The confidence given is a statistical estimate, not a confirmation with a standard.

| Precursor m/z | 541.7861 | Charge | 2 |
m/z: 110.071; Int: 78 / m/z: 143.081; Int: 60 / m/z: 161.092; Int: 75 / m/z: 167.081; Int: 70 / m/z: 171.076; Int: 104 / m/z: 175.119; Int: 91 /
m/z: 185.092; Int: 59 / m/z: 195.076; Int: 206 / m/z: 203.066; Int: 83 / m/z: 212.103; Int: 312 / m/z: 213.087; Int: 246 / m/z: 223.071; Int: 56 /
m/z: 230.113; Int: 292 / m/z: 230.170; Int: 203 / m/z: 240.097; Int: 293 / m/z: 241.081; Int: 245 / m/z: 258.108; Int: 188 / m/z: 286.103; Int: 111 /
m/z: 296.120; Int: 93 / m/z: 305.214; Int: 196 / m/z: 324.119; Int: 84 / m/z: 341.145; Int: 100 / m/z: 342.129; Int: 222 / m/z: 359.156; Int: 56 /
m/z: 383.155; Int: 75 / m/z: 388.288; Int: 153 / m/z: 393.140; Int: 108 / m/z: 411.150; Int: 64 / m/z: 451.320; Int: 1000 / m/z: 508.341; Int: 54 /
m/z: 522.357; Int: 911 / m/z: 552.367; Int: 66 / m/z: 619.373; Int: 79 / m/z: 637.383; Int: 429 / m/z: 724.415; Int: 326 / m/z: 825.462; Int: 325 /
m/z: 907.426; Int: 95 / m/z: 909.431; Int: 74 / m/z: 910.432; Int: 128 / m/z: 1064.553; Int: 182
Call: [+42.0106]-AASSSGEK[+304.2071] (confidence 98%)
Mods: acetylation on the N-terminus and a TMTpro tag on K8
Elemental formula: C38[13C]7H76N10[15N]2O18
Error: +0.0 ppm
Cleavages seen: 4 of 7
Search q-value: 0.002
Species: Mus musculus
Annotated peaks:
m/z: 110.071; Int: 78 ? / m/z: 143.081; Int: 60 ? / m/z: 161.092; Int: 75 ? / m/z: 167.081; Int: 70 b2-H2O / m/z: 171.076; Int: 104 ? / m/z: 175.119; Int: 91 ? /
m/z: 185.092; Int: 59 b2 / m/z: 195.076; Int: 206 ? / m/z: 203.066; Int: 83 ? / m/z: 212.103; Int: 312 ? / m/z: 213.087; Int: 246 ? / m/z: 223.071; Int: 56 ? /
m/z: 230.113; Int: 292 ? / m/z: 230.170; Int: 203 ? / m/z: 240.097; Int: 293 ? / m/z: 241.081; Int: 245 ? / m/z: 258.108; Int: 188 ? / m/z: 286.103; Int: 111 ? /
m/z: 296.120; Int: 93 ? / m/z: 305.214; Int: 196 tag ion / m/z: 324.119; Int: 84 ? / m/z: 341.145; Int: 100 b4-H2O / m/z: 342.129; Int: 222 ? / m/z: 359.156; Int: 56 b4 /
m/z: 383.155; Int: 75 ? / m/z: 388.288; Int: 153 ? / m/z: 393.140; Int: 108 ? / m/z: 411.150; Int: 64 ? / m/z: 451.320; Int: 1000 y1 / m/z: 508.341; Int: 54 ? /
m/z: 522.357; Int: 911 ? / m/z: 552.367; Int: 66 ? / m/z: 619.373; Int: 79 y3-H2O / m/z: 637.383; Int: 429 y3 / m/z: 724.415; Int: 326 y4 / m/z: 825.462; Int: 325 ? /
m/z: 907.426; Int: 95 ? / m/z: 909.431; Int: 74 ? / m/z: 910.432; Int: 128 ? / m/z: 1064.553; Int: 182 ?

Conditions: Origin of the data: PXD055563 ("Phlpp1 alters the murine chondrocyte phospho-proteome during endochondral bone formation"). Species of origin: Mus musculus. Proteins were digested with trypsin. Note that the instrument was Orbitrap Fusion Lumos.